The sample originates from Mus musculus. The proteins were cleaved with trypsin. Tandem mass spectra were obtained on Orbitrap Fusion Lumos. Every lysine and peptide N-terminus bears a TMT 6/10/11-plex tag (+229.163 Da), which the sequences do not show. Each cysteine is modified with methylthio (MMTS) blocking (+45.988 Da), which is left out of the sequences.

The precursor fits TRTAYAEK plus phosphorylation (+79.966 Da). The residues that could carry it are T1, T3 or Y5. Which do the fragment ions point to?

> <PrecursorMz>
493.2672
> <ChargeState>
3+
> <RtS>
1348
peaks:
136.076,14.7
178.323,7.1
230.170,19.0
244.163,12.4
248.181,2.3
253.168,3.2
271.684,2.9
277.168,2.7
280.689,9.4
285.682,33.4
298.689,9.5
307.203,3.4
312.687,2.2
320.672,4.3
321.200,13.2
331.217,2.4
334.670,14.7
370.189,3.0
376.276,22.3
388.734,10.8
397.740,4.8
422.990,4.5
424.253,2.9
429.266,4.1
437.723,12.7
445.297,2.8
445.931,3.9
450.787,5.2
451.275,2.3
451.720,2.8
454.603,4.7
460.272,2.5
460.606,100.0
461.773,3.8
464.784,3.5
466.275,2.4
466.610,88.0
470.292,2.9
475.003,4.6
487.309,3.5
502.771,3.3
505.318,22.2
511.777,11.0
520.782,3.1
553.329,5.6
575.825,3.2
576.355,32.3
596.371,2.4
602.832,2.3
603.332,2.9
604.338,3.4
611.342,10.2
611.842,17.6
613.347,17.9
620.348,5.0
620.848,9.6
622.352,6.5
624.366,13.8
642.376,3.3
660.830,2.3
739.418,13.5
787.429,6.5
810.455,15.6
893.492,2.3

The modification resides on T3; written in full, TRT[Phospho]AYAEK. b(2)++ at 244.163 and b(1) at 331.217: consistent with T3, not with T1. When tested against b(3)++ at 334.670, y(4) at 739.418 and y(5) at 810.455, the placement at T3 holds and the placement at Y5 does not.

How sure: firm, 99%
Peak annotations:
| m/z | ion |
|---|---|
| 460.606 | prec-H3PO4+++ |
| 285.682 | b(3)-H3PO4++ |
| 576.355 | y(3) |
| 376.276 | y(1) |
| 505.318 | y(2) |
| 230.170 | tag ion |
| 810.455 | y(5) |
| 136.076 | immonium Y |
| 334.670 | b(3)++ |
| 739.418 | y(4) |
| 321.200 | b(4)-H3PO4++ |
| 244.163 | b(2)++ |
| 487.309 | y(2)-H2O |
| 502.771 | b(7)-H3PO4++ |
| 370.189 | b(4)++ |
| 470.292 | b(2)-NH3 |
| 451.720 | b(5)++ |
| 331.217 | b(1) |
| 893.492 | y(6)-H3PO4 |